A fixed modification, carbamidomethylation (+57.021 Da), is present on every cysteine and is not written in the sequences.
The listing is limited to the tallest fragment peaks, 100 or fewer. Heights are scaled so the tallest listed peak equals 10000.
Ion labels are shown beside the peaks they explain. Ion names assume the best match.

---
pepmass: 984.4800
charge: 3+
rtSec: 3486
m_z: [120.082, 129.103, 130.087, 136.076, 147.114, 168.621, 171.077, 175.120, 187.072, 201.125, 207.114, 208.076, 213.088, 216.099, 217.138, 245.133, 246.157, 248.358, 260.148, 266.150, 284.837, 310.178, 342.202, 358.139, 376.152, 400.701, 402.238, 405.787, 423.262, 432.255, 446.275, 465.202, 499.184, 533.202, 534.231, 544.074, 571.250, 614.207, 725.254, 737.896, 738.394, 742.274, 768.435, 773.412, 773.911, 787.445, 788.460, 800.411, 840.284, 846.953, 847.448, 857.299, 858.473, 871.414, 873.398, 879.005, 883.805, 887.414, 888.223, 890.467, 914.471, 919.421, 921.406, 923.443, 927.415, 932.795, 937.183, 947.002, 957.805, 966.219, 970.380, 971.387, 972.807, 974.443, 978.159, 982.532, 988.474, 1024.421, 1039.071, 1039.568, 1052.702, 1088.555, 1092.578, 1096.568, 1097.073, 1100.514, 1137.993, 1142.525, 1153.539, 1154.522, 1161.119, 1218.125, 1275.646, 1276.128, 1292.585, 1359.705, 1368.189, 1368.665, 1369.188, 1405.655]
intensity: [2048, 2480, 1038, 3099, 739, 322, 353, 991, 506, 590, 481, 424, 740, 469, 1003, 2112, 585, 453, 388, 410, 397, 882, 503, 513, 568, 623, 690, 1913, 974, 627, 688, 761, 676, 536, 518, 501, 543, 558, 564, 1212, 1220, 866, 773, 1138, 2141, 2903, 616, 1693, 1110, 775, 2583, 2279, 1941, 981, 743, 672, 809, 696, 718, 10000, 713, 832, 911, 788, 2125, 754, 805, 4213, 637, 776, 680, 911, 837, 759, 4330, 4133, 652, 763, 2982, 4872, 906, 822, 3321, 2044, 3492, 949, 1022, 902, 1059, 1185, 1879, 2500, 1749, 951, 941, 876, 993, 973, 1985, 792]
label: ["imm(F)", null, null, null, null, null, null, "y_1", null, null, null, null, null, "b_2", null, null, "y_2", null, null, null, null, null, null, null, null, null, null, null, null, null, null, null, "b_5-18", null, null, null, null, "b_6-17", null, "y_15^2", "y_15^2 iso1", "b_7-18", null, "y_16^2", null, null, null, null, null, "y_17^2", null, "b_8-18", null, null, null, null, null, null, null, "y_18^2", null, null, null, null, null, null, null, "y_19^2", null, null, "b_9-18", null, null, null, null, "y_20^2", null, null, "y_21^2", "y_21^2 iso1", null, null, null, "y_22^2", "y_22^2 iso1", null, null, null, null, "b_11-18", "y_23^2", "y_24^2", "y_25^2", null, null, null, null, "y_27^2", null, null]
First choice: QSGEDNQ(deam)DLAISFAGNGLSALRTSGSQAR
ID confidence: 0.70
Other candidates: QSGEDN(deam)QDLAISFAGNGLSALRTSGSQAR (prob. 0.30)
Protein match: Defensin alpha 5 (DEFA5, Q01523); Location: 34-62; Protein's organism: Homo sapiens

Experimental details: Sample origin: Homo sapiens. Digestion of the proteins employed trypsin. How were the ions fragmented? By HCD.